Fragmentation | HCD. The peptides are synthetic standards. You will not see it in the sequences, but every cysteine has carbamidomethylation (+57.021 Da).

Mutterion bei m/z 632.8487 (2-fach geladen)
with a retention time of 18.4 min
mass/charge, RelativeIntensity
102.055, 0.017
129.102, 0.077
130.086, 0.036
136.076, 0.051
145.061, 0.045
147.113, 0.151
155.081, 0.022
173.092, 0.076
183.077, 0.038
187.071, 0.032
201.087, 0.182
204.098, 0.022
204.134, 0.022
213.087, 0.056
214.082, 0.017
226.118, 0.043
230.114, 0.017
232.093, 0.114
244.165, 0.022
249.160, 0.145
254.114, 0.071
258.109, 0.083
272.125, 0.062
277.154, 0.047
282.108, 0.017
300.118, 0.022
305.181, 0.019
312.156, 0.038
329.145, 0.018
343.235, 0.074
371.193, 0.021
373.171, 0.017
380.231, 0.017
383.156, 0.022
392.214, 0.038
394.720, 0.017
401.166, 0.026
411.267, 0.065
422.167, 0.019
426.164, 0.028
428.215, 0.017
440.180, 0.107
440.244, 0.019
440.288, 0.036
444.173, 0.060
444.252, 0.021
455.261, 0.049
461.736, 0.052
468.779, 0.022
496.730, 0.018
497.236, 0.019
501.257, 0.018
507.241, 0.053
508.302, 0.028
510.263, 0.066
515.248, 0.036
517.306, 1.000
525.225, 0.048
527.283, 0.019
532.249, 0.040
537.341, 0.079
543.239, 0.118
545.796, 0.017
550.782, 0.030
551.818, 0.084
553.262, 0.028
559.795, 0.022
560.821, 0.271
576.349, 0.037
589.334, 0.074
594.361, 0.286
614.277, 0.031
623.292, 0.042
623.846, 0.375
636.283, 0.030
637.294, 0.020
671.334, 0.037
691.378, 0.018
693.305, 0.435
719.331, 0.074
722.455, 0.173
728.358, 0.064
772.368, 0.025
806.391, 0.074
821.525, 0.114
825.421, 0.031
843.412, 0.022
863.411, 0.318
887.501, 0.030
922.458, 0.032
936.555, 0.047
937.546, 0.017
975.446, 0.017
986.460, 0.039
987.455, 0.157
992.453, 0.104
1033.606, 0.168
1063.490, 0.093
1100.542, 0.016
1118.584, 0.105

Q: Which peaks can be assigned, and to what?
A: 147.113: y1 +K; 343.235: y3 +PV; 440.288: y4 +P; 537.341: y5 +P; 594.361: y6 +G; 722.455: y7 +K; 821.525: y8 +V; 411.267: y8++; 936.555: y9 +D; 468.779: y9++; 1033.606: y10 +P; 517.306: y10++; 560.821: y11++ +S; 589.334: y12++ +G; 145.061: b2 +SG; 232.093: b3 +S; 329.145: b4 +P; 444.173: b5 +D; 543.239: b6 +V; 671.334: b7 +K; 728.358: b8 +G; 922.458: b10 +PP; 461.736: b10++; 510.263: b11++ +P; 1118.584: b12 +V; 559.795: b12++; 129.102: y1-H2O; 130.086: y1-NH3; 508.302: y10-H2O++; 551.818: y11-H2O++; 214.082: b3-H2O; 426.164: b5-H2O; 525.225: b6-H2O; 501.257: b11-H2O++; 204.098: a3; 515.248: a6; 623.846: precursor-H2O++; 155.081: internal GP; 213.087: internal PD; 282.108: internal SPD-H2O; 300.118: internal SPD; 312.156: internal PDV; 380.231: internal KGPP

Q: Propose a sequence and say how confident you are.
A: SGSPDVKGPPPVK, probability 0.99